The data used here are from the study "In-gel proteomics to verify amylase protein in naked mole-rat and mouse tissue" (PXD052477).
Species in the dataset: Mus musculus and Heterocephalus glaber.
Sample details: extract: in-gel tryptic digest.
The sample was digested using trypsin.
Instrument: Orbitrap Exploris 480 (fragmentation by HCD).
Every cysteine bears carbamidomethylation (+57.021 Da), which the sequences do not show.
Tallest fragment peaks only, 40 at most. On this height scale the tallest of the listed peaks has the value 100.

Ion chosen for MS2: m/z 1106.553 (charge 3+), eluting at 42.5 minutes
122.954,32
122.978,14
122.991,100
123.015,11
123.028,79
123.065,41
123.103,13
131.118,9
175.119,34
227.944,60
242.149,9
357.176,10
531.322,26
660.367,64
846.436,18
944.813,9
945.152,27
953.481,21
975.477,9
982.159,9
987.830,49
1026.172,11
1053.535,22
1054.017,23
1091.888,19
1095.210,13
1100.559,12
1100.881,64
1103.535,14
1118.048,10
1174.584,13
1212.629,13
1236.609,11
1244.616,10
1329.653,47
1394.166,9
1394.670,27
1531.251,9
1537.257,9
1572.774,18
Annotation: 175.12 y1 | 531.32 y5 | 660.37 y6 | 846.44 y8 | 975.48 y9 | 1103.54 y10 | 953.48 y17++ | 1118.05 y20++ | 1174.58 y21++ | 987.83 y26+++ | 1026.17 y27+++ | 242.15 b2 | 357.18 b3 | 1212.63 b10 | 1236.61 b21++ | 1329.65 b23++ | 1394.17 b24++ | 1394.67 b12-H2O | 1100.56 p-H2O+++ | 1100.88 p-NH3+++
Candidate sequences:
#1 LQDETNLRLEAENNLAAYRQEADEATLAR - probable
Formula: C138H225N43O52
Backbone bonds with an ion: 12 of 28
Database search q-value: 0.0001
Protein match: Glial fibrillary acidic protein (Gfap, P03995)
Residues whose order the peaks leave open: L1-Q2, E4-R8, A11-E12, N13-R19, A22-D23, A25-A28